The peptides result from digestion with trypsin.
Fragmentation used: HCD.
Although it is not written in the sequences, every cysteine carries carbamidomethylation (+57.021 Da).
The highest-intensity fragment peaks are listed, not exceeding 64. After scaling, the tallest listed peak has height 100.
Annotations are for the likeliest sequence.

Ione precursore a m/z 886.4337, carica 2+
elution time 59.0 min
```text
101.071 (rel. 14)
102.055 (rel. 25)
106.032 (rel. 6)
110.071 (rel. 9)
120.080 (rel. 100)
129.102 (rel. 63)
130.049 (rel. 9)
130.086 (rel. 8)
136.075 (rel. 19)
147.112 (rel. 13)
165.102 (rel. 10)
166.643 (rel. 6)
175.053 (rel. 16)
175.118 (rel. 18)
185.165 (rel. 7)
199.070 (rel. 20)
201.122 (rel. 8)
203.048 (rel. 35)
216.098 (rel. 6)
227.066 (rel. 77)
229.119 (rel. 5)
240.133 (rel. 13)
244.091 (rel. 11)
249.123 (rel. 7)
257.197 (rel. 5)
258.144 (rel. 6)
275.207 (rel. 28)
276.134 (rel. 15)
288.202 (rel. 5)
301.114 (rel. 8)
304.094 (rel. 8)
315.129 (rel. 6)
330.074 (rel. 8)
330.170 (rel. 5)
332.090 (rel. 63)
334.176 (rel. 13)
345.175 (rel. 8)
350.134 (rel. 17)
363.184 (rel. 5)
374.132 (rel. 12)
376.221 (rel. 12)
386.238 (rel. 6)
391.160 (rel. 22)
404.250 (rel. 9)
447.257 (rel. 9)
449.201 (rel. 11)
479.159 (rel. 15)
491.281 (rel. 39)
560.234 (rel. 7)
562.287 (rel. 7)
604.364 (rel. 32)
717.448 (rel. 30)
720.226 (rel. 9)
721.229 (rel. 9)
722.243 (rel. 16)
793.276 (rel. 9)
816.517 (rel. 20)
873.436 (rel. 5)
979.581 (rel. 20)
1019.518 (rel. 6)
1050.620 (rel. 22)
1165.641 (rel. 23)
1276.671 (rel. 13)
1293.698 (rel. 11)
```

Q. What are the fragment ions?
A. y1 +K 147.11, y2 +K 275.21, y3 +E 404.25, y4 +S 491.28, y5 +L 604.36, y6 +L 717.45, y7 +V 816.52, y8 +Y 979.58, y9 +A 1050.62, y10 +D 1165.64, y11 +Q 1293.70, b1 +[Acetyl]-C 203.05, b2 +E 332.09, b3 +F 479.16, b5 +QD 722.24, b6 +A 793.28, y1-18 129.10, y1-17 130.09, y2-18 257.20, y3-18 386.24, y11-17 1276.67, a1 175.05, a2 304.09, internal-LS 201.12, internal-QD-28 216.10, internal-EK-18 240.13, internal-QD 244.09, internal-EK 258.14, internal-FQ 276.13, internal-QDA 315.13, internal-AYV 334.18, internal-SEK 345.18, internal-DAY 350.13, internal-YVL 376.22, internal-FQD 391.16, internal-AYVL 447.26, internal-DAYV 449.20, immonium Q 101.07, immonium E 102.06, immonium F 120.08, immonium Y 136.08

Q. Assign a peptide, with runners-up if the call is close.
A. [Acetyl]-CEFQDAYVLLSEKK
Estimated probability: 99%